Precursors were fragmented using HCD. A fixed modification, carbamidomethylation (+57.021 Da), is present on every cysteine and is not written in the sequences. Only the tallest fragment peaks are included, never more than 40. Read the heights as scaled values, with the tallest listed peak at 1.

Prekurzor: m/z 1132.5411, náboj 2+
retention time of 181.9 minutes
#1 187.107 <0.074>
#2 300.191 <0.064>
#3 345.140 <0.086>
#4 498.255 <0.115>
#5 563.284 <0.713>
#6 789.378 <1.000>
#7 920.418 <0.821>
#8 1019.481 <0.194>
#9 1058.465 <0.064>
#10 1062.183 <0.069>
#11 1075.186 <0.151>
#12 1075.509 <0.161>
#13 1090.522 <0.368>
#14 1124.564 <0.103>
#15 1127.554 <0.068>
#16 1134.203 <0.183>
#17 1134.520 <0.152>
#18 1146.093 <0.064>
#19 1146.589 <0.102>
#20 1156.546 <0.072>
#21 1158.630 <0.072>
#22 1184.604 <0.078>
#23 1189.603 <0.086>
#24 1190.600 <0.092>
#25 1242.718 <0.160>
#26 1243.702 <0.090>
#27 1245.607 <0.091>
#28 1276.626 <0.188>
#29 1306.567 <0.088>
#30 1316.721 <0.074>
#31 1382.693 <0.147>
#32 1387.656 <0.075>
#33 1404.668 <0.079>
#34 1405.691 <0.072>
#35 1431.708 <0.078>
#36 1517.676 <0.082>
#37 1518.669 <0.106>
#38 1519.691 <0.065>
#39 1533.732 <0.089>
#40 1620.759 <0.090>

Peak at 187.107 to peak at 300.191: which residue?
The gap comes to 113.084. The residue that fits is leucine or isoleucine (L/I), residue mass 113.084.

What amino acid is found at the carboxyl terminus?
Lysine, K.

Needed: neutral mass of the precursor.
Take the m/z, subtract 1.00728, multiply what remains by 2, and you get 2263.068 Da.

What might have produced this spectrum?
SVISEQSEQSVAVMPEPSMTK
Est. probability: 0.99

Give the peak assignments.
y7 = 789.378, y8 = 920.418, y5 = 563.284, y10 = 1090.522, y9 = 1019.481, y12 = 1276.626, b5-H2O = 498.255, y11 13C = 1190.600, b12 = 1245.607, y15 = 1620.759, y14 = 1533.732, int SEQ = 345.140, y11 = 1189.603, y13 = 1404.668, y13-NH3 = 1387.656, b2 = 187.107, b11-H2O = 1156.546, b10-NH3 = 1058.465, b3 = 300.191

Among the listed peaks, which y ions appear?
y5, y7, y8, y9, y10, y11, y12, y13, y14 and y15.